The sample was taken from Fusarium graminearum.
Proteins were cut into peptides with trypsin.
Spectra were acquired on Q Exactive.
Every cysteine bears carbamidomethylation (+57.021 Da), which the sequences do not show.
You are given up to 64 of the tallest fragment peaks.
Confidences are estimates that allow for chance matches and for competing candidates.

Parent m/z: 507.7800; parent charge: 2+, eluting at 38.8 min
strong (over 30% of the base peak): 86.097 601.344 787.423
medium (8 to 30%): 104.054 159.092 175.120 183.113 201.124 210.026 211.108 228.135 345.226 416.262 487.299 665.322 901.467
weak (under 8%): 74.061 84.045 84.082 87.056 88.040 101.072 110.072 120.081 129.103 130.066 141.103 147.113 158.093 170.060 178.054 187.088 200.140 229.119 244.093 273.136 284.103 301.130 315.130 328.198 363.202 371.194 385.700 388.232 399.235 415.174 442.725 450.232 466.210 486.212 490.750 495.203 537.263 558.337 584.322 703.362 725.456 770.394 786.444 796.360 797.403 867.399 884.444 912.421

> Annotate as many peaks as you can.
Imm-L/I (86.097), y7 (787.423), y6 (601.344), y5 (487.299), Imm-W (159.092), b2 (228.135), y4 (416.262), y8 (901.467), y1 (175.120), b2-17 (211.108), y3 (345.226), internal NW-28 (273.136), internal NW (301.130), y7-17(2+) (385.700), y8-17 (884.444), y6-17 (584.322), a2 (200.140), y7-17 (770.394), y1-17 (158.093), y8-17(2+) (442.725), internal NWN (415.174), internal NWNA (486.212), y3-17 (328.198), Imm-N (87.056), y4-17 (399.235)

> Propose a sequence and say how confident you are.
* INWNAAGLR	very high, 99%

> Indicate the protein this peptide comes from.
GCS light chain (FUG_LOCUS506485, A0A2H3H1I5, Gibberella zeae), residues 85 to 93.

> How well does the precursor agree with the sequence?
A theoretical m/z of 507.7776 puts the error at +4.7 ppm.

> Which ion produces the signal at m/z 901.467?
m/z 901.467 represents y8, namely the last 8 residues (NWNAAGLR), charge 1+.

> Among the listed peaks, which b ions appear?
b2.